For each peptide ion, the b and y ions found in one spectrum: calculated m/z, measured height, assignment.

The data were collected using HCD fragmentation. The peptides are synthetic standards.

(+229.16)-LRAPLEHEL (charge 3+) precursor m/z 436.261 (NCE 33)
132.102[80] = y1; 250.181[50] = b2++
285.700[20] = b3++; 334.226[20] = b4++
343.254[20] = b1; 369.195[10] = y6++
390.768[80] = b5++; 455.290[999] = b6++
499.355[10] = b2; 523.819[629] = b7++
588.340[110] = b8++; 737.383[10] = y6
780.529[20] = b5; 909.572[160] = b6

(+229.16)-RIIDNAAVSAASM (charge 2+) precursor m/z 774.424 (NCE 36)
150.058[220] = y1; 237.090[300] = y2
308.127[40] = y3; 386.271[50] = b1
456.777[350] = b6++; 466.197[10] = y5
492.295[999] = b7++; 499.355[10] = b2
541.830[649] = b8++; 585.346[799] = b9++
620.864[320] = b10++; 656.383[160] = b11++
699.899[40] = b12++; 727.466[220] = b4
841.509[30] = b5; 912.546[60] = b6
983.584[240] = b7; 1082.652[70] = b8
1169.684[50] = b9; 1240.721[30] = b10
1311.758[20] = b11

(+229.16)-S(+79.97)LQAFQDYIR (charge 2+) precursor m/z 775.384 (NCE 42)
175.119[769] = y1; 288.203[110] = y2
397.169[130] = b1; 451.266[999] = y3
510.253[20] = b2; 566.293[90] = y4
638.311[100] = b3; 694.352[70] = y5
709.348[120] = b4; 841.420[100] = y6
856.417[20] = b5; 912.457[130] = y7
1040.516[80] = y8; 1099.502[20] = b7
1153.600[70] = y9

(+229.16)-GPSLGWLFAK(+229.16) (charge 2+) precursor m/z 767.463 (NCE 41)
287.192[809] = b1; 376.276[939] = y1
384.244[90] = b2; 447.313[799] = y2
471.276[749] = b3; 584.361[539] = b4
594.381[909] = y3; 624.371[20] = y9++
641.382[999] = b5; 707.465[599] = y4
827.461[889] = b6; 893.545[190] = y5
940.545[539] = b7; 950.566[380] = y6
1063.650[90] = y7; 1087.614[280] = b8
1150.682[50] = y8; 1158.651[100] = b9
1247.735[100] = y9

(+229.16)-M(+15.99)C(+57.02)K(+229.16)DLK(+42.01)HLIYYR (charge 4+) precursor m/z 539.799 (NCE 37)
175.119[180] = y1; 338.182[70] = y2
432.740[200] = y6++; 477.261[170] = b7+++
501.246[500] = y3; 505.264[260] = b4++
514.956[70] = b8+++; 517.793[30] = y7++
540.654[30] = y10+++; 552.651[40] = b9+++
561.806[210] = b5++; 574.335[40] = y8++
593.997[40] = y11+++; 614.330[999] = y4
646.859[569] = b6++; 715.388[90] = b7++
727.414[729] = y5; 864.473[280] = y6

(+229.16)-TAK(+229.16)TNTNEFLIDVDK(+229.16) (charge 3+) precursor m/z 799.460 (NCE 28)
331.218[26] = b1; 376.276[435] = y1
487.805[77] = b5++; 491.303[205] = y2
538.329[77] = b6++; 590.371[307] = y3
595.351[154] = b7++; 659.872[538] = b8++
705.398[512] = y4; 733.406[717] = b9++
789.948[999] = b10++; 818.482[410] = y5
846.490[359] = b11++; 904.004[384] = b12++
931.566[154] = y6; 953.538[51] = b13++
1011.051[128] = b14++; 1078.635[77] = y7

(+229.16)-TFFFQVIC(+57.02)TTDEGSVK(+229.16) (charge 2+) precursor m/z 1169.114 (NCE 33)
331.218[420] = b1; 376.276[999] = y1
475.344[220] = y2; 478.286[480] = b2
562.376[170] = y3; 619.398[470] = y4
625.355[629] = b3; 748.440[619] = y5
772.423[440] = b4; 863.467[160] = y6
900.482[769] = b5; 964.515[190] = y7
999.550[629] = b6; 1065.562[220] = y8
1112.634[380] = b7; 1225.593[390] = y9
1272.665[60] = b8; 1338.677[310] = y10
1373.713[30] = b9; 1437.746[110] = y11
1565.804[70] = y12; 1589.787[60] = b11
1712.873[40] = y13